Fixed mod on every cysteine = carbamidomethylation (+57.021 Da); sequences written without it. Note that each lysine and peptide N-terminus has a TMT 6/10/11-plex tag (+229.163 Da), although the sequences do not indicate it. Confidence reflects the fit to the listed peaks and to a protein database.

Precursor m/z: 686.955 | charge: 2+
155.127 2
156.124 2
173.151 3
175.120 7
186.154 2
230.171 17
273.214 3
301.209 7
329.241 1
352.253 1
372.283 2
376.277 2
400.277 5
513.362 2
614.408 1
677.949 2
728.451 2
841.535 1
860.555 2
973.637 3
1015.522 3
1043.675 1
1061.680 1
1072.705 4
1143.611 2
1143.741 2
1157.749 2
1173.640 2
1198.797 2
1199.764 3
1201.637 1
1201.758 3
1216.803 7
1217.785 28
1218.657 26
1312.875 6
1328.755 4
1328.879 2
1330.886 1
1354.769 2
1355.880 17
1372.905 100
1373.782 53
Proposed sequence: AVLTNIKR
Confidence: 0.90
Modifications: only the fixed ones; Chemical formula: C56[13C]8H115N15[15N]2O15; Calculated monoisotopic mass: 1371.8968 Da; Organism: Cupriavidus necator; Neutral mass: 1371.895 Da
What each peak is:
175.120 y(1)
860.555 y(5)
973.637 y(6)
1072.705 y(7)
301.209 b(1)
400.277 b(2)
513.362 b(3)
614.408 b(4)
728.451 b(5)
841.535 b(6)
1198.797 b(7)
273.214 a(1)
372.283 a(2)
677.949 precursor-18^2
1372.905 precursor
230.171 intact tag

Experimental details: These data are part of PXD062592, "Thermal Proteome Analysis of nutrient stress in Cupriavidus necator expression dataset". Taxon: Cupriavidus necator H16. Recorded for this sample: strain: H16; material: cells. The proteins underwent trypsin digestion. Acquisition was done on Q Exactive. These are deconvoluted peaks, so an ion of higher charge, the precursor included, can appear at its 1+ m/z.